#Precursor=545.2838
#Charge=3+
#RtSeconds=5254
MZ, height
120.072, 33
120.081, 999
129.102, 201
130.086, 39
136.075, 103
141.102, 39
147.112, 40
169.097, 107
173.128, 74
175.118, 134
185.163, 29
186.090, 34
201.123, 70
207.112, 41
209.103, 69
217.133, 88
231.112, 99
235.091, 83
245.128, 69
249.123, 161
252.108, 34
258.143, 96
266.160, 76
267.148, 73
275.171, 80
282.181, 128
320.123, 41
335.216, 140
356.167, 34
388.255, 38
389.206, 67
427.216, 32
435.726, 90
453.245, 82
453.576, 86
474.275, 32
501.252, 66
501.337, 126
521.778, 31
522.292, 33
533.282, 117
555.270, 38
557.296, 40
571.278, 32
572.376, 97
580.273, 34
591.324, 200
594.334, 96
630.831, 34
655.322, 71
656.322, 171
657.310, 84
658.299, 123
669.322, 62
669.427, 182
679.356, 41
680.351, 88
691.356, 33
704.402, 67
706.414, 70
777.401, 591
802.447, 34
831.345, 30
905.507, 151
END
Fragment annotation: 120.081 imm F, 175.118 y1, 209.103 internal-AH, 217.133 internal-FP-CO, 245.128 internal-FP, 249.123 a2, 266.160 internal-HK, 267.148 y5++, 356.167 b3-H2O, 389.206 y7++, 453.245 y8++, 521.778 y9++, 533.282 y5, 557.296 y10++, 571.278 b10-NH3++, 630.831 y11++, 679.356 y12++, 680.351 y6, 777.401 y7, 905.507 y8
Suggested sequence: EFPFAHKPFGFGPR
Est. probability: 0.90
Runners-up: -
Mass error: +5.8 ppm; Explained intensity: 47%; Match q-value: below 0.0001; Source protein: Cytochrome P450 (MEDL_65489, A0A8S3VK68); Position in protein: 408-421; Protein's organism: Mytilus edulis; Observed mass: 1632.830 Da; Order not fixed by the main ion series: E1-F2, G10-P13

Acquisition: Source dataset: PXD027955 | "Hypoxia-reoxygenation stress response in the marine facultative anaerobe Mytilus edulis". The biological material was derived from Mytilus edulis. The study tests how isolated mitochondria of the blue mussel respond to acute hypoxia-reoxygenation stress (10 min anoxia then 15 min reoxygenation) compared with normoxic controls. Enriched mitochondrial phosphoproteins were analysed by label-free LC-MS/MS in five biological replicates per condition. Sample conditions: material: digestive gland mitochondria; extract: phosphoprotein enrichment; treatment: hypoxia-reoxygenation (10 min anoxia, 15 min reoxygenation). Proteins were subjected to digestion with trypsin. Instrument of acquisition: Q Exactive.